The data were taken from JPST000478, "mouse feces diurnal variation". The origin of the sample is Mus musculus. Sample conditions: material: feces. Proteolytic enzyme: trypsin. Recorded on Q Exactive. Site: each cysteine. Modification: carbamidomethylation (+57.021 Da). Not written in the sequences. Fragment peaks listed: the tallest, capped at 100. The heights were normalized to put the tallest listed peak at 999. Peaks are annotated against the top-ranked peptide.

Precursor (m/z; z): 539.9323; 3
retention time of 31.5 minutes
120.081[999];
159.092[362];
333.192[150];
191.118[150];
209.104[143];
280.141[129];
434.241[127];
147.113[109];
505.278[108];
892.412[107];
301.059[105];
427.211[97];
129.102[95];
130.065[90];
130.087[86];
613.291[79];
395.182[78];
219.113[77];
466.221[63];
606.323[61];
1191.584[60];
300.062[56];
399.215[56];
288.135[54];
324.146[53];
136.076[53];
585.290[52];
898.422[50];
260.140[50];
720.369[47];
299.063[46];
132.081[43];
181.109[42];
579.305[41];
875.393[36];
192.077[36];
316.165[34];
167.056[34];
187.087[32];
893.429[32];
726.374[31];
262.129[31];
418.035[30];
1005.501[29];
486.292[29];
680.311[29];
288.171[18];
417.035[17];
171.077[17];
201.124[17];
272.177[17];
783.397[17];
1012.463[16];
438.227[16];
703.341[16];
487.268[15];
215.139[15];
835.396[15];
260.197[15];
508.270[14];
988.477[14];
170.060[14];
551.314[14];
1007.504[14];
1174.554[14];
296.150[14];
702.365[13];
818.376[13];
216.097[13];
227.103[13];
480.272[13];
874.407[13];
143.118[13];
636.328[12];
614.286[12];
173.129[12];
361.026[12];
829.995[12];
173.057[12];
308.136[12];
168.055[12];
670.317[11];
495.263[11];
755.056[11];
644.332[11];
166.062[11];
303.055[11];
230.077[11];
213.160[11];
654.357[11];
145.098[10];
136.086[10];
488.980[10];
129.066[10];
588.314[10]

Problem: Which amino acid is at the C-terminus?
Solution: That is lysine (K).

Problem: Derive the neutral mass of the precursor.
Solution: From (m/z − 1.00728) × 3 we get 1616.775 Da.

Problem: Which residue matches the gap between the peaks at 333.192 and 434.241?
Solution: A difference of 101.049 is observed; it matches threonine (T), residue mass 101.048.

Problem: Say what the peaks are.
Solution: 120.081 -> immonium F | 159.092 -> immonium W | 333.192 -> y2 | 191.118 -> a2 | 209.104 -> internal-AH | 280.141 -> internal-AAH | 434.241 -> y3 | 147.113 -> y1 | 505.278 -> y4 | 892.412 -> y8 | 427.211 -> b4 | 129.102 -> y1-18 | 130.087 -> y1-17 | 613.291 -> b5 | 395.182 -> internal-AHW | 219.113 -> b2 | 466.221 -> internal-AAHW | 606.323 -> y5 | 1191.584 -> y10 | 399.215 -> a4 | 288.135 -> internal-TW | 324.146 -> internal-HW | 585.290 -> a5 | 898.422 -> b8 | 260.140 -> internal-TW-28 | 720.369 -> y6 | 181.109 -> internal-AH-28 | 875.393 -> y8-17 | 316.165 -> y2-17 | 726.374 -> b6 | 1005.501 -> y9 | 783.397 -> b7 | 1012.463 -> b9 | 703.341 -> y6-17 | 487.268 -> y4-18 | 835.396 -> y7 | 508.270 -> internal-AHWL | 988.477 -> y9-17 | 1174.554 -> y10-17 | 296.150 -> internal-HW-28 | 702.365 -> y6-18 | 818.376 -> y7-17 | 216.097 -> internal-NT | 874.407 -> y8-18 | 173.057 -> internal-GD | 230.077 -> internal-DN | 588.314 -> y5-18

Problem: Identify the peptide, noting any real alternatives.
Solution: FAAHWLGDNTATWK (99%)

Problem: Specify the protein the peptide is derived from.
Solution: Sucrase-isomaltase, intestinal (Mgam, A0A571BF69), residues 595 to 608.

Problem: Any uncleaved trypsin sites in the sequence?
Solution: Zero.

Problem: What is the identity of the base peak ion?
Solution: At m/z 120.081 the ion is immonium F, which denotes the immonium ion of phenylalanine.

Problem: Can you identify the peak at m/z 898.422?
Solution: m/z 898.422 represents b8, namely the first 8 residues (FAAHWLGD), charge 1+.